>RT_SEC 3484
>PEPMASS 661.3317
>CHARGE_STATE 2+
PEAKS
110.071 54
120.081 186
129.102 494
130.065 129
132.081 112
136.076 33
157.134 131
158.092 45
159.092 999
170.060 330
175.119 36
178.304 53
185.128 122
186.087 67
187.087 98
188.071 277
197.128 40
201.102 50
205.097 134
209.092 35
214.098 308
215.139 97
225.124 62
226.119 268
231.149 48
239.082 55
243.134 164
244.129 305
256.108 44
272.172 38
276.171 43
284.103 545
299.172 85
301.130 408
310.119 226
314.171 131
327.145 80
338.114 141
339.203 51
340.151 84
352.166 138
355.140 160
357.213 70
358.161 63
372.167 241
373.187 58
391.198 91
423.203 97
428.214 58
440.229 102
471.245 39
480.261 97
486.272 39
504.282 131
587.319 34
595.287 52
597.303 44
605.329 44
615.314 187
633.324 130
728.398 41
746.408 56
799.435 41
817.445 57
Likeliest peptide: WNAIELDKFW
Assignment confidence: high
Alternative assignments: nothing close
Mods: none
Molecular formula: C65H88N14O16
Calculated monoisotopic mass: 1320.6503 Da
Precursor mass error: -1.1 ppm
Explained intensity: 44%
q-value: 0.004
Peptide ends: one end was not made by the enzyme
Peaks accounted for:
* 120.081 = immonium F
* 159.092 = immonium W
* 187.087 = y1-H2O
* 205.097 = y1
* 284.103 = b2-NH3
* 299.172 = NAI internal
* 301.130 = b2
* 314.171 = AIE internal
* 340.151 = ELD-H2O internal
* 352.166 = y2
* 355.140 = b3-NH3
* 357.213 = LDK internal
* 358.161 = ELD internal
* 372.167 = b3
* 391.198 = DKF internal
* 428.214 = NAIE internal
* 471.245 = IELD internal
* 480.261 = y3
* 504.282 = LDKF internal
* 595.287 = y4

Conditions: This one is from Scylla paramamosain. Proteins were digested with trypsin. Instrument and fragmentation method: Orbitrap Fusion Lumos, HCD.